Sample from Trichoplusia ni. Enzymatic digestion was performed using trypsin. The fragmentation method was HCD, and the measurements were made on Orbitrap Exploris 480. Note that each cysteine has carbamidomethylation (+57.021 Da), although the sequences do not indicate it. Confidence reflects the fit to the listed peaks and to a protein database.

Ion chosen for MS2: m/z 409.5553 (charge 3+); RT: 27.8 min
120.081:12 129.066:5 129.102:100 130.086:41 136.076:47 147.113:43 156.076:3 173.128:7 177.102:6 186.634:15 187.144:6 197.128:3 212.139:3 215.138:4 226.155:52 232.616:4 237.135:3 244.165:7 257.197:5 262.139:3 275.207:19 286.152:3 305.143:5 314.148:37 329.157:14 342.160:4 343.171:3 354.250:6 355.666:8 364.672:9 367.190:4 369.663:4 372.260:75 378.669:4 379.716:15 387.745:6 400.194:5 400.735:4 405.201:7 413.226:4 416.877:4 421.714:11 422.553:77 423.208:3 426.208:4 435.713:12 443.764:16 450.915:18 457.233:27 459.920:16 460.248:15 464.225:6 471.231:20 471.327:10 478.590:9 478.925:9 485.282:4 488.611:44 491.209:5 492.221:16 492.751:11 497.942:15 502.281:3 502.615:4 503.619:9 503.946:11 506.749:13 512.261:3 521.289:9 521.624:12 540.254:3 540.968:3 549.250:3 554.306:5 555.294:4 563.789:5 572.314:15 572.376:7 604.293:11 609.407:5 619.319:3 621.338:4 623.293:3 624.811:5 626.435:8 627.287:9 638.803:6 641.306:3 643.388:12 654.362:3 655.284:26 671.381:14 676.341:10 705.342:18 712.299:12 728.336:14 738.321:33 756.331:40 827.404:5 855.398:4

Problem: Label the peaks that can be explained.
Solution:
y1	147.113
y2	275.207
y3	372.260
y3²⁺	186.634
y4	471.327
y5	572.376
b3	329.157
b4	492.221
b5	655.284
b6	756.331
b6²⁺	378.669
b7	855.398
y1-H2O	129.102
y1-NH3	130.086
y2-H2O	257.197
y3-H2O	354.250
b3-H2O²⁺	156.076
b6-H2O	738.321
b6-H2O²⁺	369.663
a4	464.225
a5	627.287
a6	728.336
a7	827.404
int GRYY	540.254
imm Y	136.076

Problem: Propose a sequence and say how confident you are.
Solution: DGRYYTVPKK (prob. 99%)

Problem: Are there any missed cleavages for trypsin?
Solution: Missed cleavage count: 2; located after R3 and K9.